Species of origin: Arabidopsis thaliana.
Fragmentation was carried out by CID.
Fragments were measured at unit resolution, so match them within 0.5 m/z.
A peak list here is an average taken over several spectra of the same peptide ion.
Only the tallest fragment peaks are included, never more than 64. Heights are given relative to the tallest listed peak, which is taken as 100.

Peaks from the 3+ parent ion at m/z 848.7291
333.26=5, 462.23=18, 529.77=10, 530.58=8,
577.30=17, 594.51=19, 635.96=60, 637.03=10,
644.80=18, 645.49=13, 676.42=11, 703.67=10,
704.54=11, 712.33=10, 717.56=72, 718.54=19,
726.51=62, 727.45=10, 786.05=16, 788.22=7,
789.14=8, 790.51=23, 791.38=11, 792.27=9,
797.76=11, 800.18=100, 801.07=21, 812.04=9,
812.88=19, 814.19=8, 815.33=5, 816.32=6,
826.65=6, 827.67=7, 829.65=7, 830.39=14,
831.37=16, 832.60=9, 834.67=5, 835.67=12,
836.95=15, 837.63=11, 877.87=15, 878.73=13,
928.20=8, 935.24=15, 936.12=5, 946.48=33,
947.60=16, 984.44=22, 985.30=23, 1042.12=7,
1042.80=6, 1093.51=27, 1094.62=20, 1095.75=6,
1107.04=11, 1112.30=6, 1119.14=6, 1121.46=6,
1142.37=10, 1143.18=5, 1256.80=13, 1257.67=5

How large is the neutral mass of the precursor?
2543.165 Da, i.e. (m/z − 1.00728) × 3.

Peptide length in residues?
Peptide length = 20 residues.

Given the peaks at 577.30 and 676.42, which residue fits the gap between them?
Measured gap 99.12 versus residue mass 99.07: a match to valine (V).

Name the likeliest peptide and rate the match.
(itraq8)-GC(cam)HGDLNETYFVGNVDEASR
Estimated confidence: very high

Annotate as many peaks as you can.
333.26 y3 | 462.23 y4 | 529.77 b7 2+ | 577.30 y5 | 594.51 b8 2+ | 635.96 b9-H2O 2+ | 644.80 b9 2+ | 676.42 y6 | 717.56 b10-H2O 2+ | 726.51 b10 2+ | 790.51 y7 | 791.38 y7 iso1 | 800.18 b11 2+ | 830.39 y8-NH3 | 831.37 b5 | 877.87 b13 2+ | 935.24 b14 2+ | 946.48 y9 | 947.60 y9 iso1 | 984.44 b15 2+ | 1042.12 b16 2+ | 1093.51 y10 | 1094.62 y10 iso1 | 1142.37 b18 2+

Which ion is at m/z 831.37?
m/z 831.37 = b5; the first 5 residues (GCHGD), charge 1+.

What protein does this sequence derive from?
Methionine aminopeptidase 1A (MAP1A, Q9SLN5), residues 238 to 257.